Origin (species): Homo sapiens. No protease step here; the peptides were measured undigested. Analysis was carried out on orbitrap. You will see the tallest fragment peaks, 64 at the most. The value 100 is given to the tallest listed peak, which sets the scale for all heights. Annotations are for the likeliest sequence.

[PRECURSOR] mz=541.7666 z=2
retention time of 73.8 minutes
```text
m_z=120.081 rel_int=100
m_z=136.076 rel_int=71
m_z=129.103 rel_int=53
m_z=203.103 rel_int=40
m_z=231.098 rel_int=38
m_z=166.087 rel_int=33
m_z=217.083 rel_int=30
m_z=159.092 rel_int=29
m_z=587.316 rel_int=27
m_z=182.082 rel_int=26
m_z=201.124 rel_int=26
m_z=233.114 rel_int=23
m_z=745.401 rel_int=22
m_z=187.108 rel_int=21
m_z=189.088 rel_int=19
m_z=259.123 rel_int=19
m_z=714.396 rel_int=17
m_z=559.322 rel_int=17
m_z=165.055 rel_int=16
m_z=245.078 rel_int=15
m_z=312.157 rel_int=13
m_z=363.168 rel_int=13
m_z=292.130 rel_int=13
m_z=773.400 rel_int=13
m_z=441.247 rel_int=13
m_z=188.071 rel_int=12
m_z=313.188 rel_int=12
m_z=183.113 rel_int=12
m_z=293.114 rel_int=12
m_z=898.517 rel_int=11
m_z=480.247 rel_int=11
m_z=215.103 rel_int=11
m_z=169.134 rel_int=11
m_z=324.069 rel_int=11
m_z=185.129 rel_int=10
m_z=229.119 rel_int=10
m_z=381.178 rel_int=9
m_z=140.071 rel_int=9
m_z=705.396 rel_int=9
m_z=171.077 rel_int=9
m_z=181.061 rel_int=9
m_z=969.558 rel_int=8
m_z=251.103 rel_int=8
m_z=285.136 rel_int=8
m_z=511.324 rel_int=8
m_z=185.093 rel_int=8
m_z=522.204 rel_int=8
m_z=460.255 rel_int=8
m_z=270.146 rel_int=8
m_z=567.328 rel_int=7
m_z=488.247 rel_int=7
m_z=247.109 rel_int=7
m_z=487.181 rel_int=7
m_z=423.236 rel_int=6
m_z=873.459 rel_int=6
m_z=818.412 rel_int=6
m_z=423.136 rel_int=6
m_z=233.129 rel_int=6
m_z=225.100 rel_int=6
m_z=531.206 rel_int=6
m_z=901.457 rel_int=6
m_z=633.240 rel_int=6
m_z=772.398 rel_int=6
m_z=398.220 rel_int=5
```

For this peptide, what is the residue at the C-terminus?
The residue is tyrosine (Y).

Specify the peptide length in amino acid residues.
Its length is 8 residues.

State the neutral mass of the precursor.
Result 1081.519 Da; calc: (m/z − 1.00728) × 2.

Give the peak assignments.
y1 (182.08), b2 (231.10), b4 (488.25), b5 (587.32), b6 (773.40), b7 (901.46), y2-H2O (292.13), y2-NH3 (293.11), a2 (203.10), a4 (460.26), a5 (559.32), a6 (745.40), a7 (873.46), immonium Y (136.08), immonium W (159.09)

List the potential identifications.
- TERTVWQY	0.95